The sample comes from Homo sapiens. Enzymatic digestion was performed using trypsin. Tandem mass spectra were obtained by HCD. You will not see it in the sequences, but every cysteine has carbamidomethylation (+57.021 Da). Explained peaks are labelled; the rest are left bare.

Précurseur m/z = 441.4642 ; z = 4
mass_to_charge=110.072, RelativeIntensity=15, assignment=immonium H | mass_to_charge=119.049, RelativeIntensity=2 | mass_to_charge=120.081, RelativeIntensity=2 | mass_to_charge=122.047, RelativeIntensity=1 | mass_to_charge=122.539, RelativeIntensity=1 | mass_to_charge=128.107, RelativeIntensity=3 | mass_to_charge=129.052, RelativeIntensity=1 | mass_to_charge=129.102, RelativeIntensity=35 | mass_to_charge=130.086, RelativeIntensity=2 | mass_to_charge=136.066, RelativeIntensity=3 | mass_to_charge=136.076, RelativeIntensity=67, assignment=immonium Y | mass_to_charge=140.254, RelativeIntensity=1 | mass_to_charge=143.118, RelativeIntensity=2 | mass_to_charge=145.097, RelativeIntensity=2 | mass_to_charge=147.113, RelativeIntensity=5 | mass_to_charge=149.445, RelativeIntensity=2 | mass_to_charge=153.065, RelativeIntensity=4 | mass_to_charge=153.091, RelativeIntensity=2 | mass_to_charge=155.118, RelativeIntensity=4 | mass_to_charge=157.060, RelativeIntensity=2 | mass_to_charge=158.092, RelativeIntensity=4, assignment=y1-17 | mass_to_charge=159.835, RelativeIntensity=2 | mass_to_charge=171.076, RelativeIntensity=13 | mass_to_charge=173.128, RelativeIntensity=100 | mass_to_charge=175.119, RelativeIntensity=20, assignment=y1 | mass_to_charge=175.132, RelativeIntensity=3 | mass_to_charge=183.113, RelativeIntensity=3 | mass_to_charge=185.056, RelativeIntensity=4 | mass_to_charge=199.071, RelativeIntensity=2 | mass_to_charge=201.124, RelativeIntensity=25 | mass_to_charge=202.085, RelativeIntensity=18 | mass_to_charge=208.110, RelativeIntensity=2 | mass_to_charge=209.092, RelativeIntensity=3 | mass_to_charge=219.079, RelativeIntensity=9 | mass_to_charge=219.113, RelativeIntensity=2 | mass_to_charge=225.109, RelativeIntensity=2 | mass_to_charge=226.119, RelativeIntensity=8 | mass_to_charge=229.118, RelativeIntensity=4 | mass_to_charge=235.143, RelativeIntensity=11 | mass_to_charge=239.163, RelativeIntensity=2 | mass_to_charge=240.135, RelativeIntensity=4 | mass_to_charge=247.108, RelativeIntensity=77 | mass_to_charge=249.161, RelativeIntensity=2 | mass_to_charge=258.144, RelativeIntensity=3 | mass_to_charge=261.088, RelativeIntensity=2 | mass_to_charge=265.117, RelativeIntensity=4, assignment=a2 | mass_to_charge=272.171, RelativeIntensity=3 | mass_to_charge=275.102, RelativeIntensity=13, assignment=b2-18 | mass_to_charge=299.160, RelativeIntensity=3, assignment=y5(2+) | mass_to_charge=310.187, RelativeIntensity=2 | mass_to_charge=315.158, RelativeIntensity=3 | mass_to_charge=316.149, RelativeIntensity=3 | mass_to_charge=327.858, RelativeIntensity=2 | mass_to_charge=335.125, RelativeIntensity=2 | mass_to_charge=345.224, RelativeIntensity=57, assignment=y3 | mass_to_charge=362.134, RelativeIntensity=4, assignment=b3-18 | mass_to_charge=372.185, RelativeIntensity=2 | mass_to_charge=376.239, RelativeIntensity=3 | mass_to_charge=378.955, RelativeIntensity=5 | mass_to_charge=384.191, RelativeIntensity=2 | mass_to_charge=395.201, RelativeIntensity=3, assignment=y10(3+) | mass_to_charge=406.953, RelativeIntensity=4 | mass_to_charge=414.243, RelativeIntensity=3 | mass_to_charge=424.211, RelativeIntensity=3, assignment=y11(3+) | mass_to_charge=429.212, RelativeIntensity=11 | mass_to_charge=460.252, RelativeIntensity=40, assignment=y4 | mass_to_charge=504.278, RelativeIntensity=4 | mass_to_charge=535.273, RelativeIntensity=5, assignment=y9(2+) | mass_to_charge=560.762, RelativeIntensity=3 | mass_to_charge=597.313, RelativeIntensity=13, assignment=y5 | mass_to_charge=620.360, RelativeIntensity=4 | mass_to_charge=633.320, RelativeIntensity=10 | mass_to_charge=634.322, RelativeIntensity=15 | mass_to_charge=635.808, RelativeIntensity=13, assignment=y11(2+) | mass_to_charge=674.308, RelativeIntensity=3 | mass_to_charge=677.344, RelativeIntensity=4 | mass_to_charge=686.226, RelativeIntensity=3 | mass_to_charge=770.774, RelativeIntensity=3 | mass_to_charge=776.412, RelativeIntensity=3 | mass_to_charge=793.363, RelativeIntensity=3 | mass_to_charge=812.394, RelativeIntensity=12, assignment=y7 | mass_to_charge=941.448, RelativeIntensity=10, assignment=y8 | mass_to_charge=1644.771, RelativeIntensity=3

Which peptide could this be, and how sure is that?
1. EYSISNKENTHN[Deamidated]GLR | 0.99

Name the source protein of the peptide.
Matrix extracellular phosphoglycoprotein (MEPE, Q9NQ76), residues 99 to 113.

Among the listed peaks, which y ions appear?
y1, y3, y4, y5, y7, y8, y9, y10 and y11.

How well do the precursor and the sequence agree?
Compared with the calculated m/z (441.4643), the error amounts to -0.3 ppm.